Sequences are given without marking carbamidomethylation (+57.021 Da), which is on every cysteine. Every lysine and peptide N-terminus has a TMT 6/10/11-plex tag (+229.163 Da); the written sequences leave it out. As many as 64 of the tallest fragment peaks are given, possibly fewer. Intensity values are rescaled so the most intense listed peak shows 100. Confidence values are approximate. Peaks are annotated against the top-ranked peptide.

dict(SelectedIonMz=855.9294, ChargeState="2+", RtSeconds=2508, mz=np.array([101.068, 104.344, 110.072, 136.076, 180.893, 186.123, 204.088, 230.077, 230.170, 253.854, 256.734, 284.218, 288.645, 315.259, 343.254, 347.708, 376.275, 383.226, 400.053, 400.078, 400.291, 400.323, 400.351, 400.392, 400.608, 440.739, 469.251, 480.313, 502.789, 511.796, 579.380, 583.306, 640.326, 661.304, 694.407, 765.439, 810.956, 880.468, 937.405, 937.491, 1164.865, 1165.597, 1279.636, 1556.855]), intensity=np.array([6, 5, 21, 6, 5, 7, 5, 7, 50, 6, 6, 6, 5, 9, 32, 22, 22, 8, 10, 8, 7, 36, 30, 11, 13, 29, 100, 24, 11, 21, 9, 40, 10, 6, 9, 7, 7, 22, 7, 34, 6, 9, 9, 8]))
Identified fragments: 110.072 = imm H; 230.077 = internal-DN; 230.170 = cleaved tag; 315.259 = a1; 343.254 = b1; 469.251 = b7(2+); 480.313 = b2; 579.380 = b3; 583.306 = b9(2+); 640.326 = b10(2+); 694.407 = b4; 765.439 = b5; 880.468 = b6; 937.491 = b7; 1165.597 = b9; 1279.636 = b10
Possible identities:
1) IHVDAN(deam)GIDNVENA - 99%
PTMs: deamidation on N6
Chemical formula: C69[13C]4H116N19[15N]O27
Monoisotopic mass: 1709.8423 Da
Mass error: +1.1 ppm
Bonds covered: 9 of 13
Measured neutral mass: 1709.844 Da
Residues whose order the peaks leave open: I8-D9, V11-A14

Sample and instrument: The sample comes from Rattus norvegicus. Thermal proteome profiling is applied to tissues from animals dosed with the histone deacetylase inhibitor panobinostat, and to whole blood, to map proteome-wide thermal stability and organ-specific target and off-target engagement. Samples heated across a temperature range are multiplexed with TMT10 labels, so each run holds several temperature points. Peptides were generated by digestion with trypsin. Measured on Q Exactive (HCD).